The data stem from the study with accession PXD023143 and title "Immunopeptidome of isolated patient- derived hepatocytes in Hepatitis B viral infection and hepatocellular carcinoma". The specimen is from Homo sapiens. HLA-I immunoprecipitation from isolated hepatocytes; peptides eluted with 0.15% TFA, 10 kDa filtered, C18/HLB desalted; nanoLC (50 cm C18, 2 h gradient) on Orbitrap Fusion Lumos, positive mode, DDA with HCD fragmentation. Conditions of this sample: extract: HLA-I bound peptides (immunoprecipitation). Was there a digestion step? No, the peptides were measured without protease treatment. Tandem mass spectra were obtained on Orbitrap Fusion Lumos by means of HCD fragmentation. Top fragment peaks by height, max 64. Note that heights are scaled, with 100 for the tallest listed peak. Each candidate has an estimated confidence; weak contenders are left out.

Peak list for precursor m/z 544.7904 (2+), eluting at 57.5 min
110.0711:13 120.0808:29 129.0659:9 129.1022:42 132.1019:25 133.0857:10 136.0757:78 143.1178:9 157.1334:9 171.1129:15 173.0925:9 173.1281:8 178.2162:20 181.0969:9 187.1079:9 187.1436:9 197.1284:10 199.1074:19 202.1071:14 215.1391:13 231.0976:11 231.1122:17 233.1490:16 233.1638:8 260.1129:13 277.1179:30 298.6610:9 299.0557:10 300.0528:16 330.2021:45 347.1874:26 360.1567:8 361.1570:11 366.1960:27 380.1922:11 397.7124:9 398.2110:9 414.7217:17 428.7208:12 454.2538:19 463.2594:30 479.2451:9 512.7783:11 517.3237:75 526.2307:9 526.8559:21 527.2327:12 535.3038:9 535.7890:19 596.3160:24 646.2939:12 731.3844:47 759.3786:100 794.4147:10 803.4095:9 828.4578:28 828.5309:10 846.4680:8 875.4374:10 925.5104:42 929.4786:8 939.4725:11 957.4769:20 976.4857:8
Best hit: YPDRNLPTI
Estimated confidence: 0.99
Modified residues: none; Formula: C49H77N13O15; Theoretical neutral mass: 1087.5662 Da; Error: +0.0 ppm; Explained intensity: 46%; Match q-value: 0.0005; Protein match: Phosducin-like protein 3 (PDCL3, Q9H2J4); Neutral mass: 1087.566 Da
Ions assigned:
- y1, 132.1019
- imm Y, 136.0757
- y2-H2O, 215.1391
- y2, 233.1490
- y3, 330.2021
- b6(2+), 380.1922
- b7(2+), 428.7208
- y8-H2O(2+), 454.2538
- y8(2+), 463.2594
- b8(2+), 479.2451
- precursor-H2O(2+), 535.7890
- internal PDRNL, 596.3160
- b5, 646.2939
- a6, 731.3844
- b6, 759.3786
- y7, 828.4578
- y8, 925.5104
- a8, 929.4786
- b8-H2O, 939.4725
- b8, 957.4769